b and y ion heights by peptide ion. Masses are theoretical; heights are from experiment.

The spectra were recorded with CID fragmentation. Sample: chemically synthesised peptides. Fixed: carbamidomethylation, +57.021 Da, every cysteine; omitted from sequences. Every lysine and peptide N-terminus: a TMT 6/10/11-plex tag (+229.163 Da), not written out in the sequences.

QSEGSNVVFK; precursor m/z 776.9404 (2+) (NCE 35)
[358.229, 400] = b1
[376.276, 520] = y1
[418.266, 10] = y5^2
[445.261, 220] = b2
[523.344, 1000] = y2
[574.303, 560] = b3
[622.413, 680] = y3
[631.325, 130] = b4
[718.357, 160] = b5
[721.481, 250] = y4
[832.400, 470] = b6
[835.524, 180] = y5
[922.556, 160] = y6
[931.468, 710] = b7
[979.577, 730] = y7
[1030.537, 890] = b8
[1108.620, 210] = y8
[1177.605, 390] = b9
[1195.652, 840] = y9

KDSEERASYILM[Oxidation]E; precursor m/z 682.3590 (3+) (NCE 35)
[295.096, 54] = y2
[351.731, 216] = b2^2
[408.180, 27] = y3
[459.768, 81] = b4^2
[524.290, 54] = b5^2
[602.340, 54] = b6^2
[637.859, 27] = b7^2
[672.311, 27] = y11^2
[702.455, 27] = b2
[762.907, 297] = b9^2
[819.449, 757] = b10^2
[875.991, 1000] = b11^2
[918.530, 81] = b4
[949.508, 81] = b12^2
[1343.615, 54] = y11

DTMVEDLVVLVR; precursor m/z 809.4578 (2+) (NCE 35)
[274.187, 20] = y2
[345.197, 200] = b1
[387.271, 50] = y3
[446.245, 110] = b2
[486.340, 70] = y4
[577.285, 190] = b3
[585.408, 60] = y5
[586.839, 30] = y10^2
[676.354, 260] = b4
[698.492, 920] = y6
[805.396, 10] = b5
[813.519, 30] = y7
[920.423, 1000] = b6
[942.562, 170] = y8
[1033.507, 200] = b7
[1041.630, 190] = y9
[1132.576, 230] = b8
[1172.671, 140] = y10
[1231.644, 160] = b9
[1273.718, 260] = y11
[1344.728, 80] = b10
[1443.797, 70] = b11

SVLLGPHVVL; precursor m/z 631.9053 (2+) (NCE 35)
[467.298, 670] = y4
[516.824, 980] = b8^2
[529.355, 30] = b3
[564.350, 20] = y5
[566.358, 1000] = b9^2
[621.372, 20] = y6
[642.439, 40] = b4
[699.460, 40] = b5
[933.572, 20] = b7